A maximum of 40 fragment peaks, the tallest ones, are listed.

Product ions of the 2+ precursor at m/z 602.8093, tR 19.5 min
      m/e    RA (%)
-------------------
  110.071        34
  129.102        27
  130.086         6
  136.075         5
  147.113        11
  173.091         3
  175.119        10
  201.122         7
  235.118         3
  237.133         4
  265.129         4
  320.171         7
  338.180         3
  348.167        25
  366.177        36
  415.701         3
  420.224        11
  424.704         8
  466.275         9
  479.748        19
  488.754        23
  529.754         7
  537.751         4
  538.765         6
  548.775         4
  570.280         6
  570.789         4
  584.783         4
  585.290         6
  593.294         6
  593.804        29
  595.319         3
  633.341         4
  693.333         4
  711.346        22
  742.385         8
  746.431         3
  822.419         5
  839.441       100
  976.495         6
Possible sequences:
1) EVHPFEYRK [confident]
PTMs: none
Elemental formula: C56H81N15O15
Error: +0.3 ppm
Explained intensity: 80%
Neutral mass: 1203.604 Da
Peaks accounted for: 110.07 imm H | 129.10 y1-H2O | 130.09 y1-NH3 | 136.08 imm Y | 147.11 y1 | 201.12 a2 | 235.12 internal-HP | 237.13 internal-VH | 320.17 internal-YR | 338.18 a3 | 348.17 b3-H2O | 366.18 b3 | 420.22 y6(2+) | 466.28 y3 | 479.75 y7-H2O(2+) | 488.75 y7(2+) | 529.75 b8(2+) | 593.80 precursor-H2O(2+) | 595.32 y4 | 693.33 internal-PFEYR | 742.39 y5 | 822.42 y6-NH3 | 839.44 y6 | 976.50 y7

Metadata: Experimental condition: run type: standard. Note that fragmentation was by HCD. These are synthetic peptides, not a digest.